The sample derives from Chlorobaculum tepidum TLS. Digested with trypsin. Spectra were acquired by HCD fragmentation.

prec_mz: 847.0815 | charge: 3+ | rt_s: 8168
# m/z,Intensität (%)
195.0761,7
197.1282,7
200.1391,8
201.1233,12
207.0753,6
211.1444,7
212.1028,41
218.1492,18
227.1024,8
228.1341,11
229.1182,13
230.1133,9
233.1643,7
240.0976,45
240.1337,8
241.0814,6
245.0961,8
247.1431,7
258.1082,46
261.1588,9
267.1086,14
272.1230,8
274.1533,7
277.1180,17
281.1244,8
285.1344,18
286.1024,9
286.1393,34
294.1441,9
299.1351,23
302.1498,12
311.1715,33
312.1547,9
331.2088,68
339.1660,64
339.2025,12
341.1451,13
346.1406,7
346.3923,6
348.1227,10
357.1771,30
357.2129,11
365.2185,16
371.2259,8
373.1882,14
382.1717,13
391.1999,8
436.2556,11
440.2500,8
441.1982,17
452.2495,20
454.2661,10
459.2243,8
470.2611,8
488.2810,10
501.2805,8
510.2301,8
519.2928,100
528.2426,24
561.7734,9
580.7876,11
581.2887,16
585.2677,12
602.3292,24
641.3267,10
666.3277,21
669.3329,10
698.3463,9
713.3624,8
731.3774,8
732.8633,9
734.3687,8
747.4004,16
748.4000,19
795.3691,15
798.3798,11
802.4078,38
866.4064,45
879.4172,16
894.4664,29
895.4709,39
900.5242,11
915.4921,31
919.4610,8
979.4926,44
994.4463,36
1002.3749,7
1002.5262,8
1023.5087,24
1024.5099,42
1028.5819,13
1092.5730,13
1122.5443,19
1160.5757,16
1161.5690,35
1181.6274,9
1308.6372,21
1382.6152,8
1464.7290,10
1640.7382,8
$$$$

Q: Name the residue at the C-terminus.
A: Lysine, written K.

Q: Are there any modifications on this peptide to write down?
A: Yes, it has oxidation on M18.

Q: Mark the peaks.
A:
519.2928	y5
339.1660	b3-H2O
258.1082	b2
866.4064	y8
240.0976	b2-H2O
979.4926	y9
802.4078	y8-CH4SO
915.4921	y9-CH4SO
357.1771	b3
602.3292	y6-CH4SO
528.2426	internal PNSTQ
299.1351	internal PNS
666.3277	y6
452.2495	b4-H2O
218.1492	y2
365.2185	y3
795.3691	y7
373.1882	internal PGFA
1028.5819	y10-CH4SO
1092.5730	y10
341.1451	internal EPN
201.1233	y2-NH3
302.1498	internal PGF
641.3267	internal PNSTQI
348.1227	internal AEM[+15.9949]
230.1133	a2
200.1391	y2-H2O
470.2611	b4
281.1244	internal PNS-H2O
241.0814	b2-NH3

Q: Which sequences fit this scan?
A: EQVLFSSEPNSTQIIAEM[+15.9949]PGFAK
Probability correct: 99%
Competing matches: none close

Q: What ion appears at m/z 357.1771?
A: m/z 357.1771, ion b3, the first 3 residues (EQV), charge 1+.

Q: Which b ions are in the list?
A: b2, b3 and b4.